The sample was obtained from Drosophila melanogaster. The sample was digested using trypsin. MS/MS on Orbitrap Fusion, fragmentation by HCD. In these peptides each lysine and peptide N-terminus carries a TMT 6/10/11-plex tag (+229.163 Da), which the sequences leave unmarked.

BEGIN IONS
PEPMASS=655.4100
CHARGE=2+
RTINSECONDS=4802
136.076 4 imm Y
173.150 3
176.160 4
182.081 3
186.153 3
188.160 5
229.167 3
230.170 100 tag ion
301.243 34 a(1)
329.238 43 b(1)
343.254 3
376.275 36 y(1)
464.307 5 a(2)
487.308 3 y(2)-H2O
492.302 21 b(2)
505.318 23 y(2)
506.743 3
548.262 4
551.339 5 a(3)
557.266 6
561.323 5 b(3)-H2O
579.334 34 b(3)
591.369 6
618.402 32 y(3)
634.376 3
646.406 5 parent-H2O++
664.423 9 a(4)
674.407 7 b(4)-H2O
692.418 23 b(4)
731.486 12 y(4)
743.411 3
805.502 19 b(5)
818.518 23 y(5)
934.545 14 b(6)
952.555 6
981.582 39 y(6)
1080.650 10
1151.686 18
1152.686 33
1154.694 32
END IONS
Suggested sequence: VYSILEK (high)
Mods: only the fixed ones | Precursor error: -0.3 ppm | Backbone bonds with an ion: 6 of 6 | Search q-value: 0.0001 | Protein: QKR58E-1 (qkr58E-1, O44435) | Neutral mass: 1308.805 Da